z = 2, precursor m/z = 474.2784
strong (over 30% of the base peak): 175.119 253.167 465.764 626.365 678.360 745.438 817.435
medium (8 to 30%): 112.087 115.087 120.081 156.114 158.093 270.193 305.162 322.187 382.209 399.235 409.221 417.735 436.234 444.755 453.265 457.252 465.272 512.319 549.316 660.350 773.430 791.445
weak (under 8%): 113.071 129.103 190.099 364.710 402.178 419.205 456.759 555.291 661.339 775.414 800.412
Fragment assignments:
- 175.119: y_1 +R
- 322.187: y_2 +F
- 436.234: y_3 +N
- 549.316: y_4 +L
- 678.360: y_5 +E
- 417.735: y_6++ +R
- 270.193: b_2 +LR
- 399.235: b_3 +E
- 512.319: b_4 +L
- 626.365: b_5 +N
- 773.430: b_6 +F
- 158.093: y_1-NH3
- 305.162: y_2-NH3
- 419.205: y_3-NH3
- 660.350: y_5-H2O
- 661.339: y_5-NH3
- 817.435: y_6-NH3
- 409.221: y_6-NH3++
- 253.167: b_2-NH3
- 382.209: b_3-NH3
- 745.438: a_6
- 465.272: precursor-H2O++
- 465.764: precursor-NH3++
- 112.087: immonium R-NH3
- 120.081: immonium F
Proposed sequence: LRELNFR
Match confidence: 0.99
Could also be: none found
Elemental formula: C42H70N14O11 | Share of listed intensity explained: 82% | Backbone bonds with an ion: 6 of 6

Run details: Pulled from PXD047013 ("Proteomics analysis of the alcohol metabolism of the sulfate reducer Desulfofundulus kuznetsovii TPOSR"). The origin of the sample is Desulfofundulus sp. TPOSR. Sample conditions: strain: TPOSR (DSM 110707); genome: GCF_011393055.1; material: cells; treatment: lactate (20 mM) as electron donor; time: mid-exponential phase. Cleaved with trypsin. Note that the data were acquired on Orbitrap Exploris 480 with HCD fragmentation.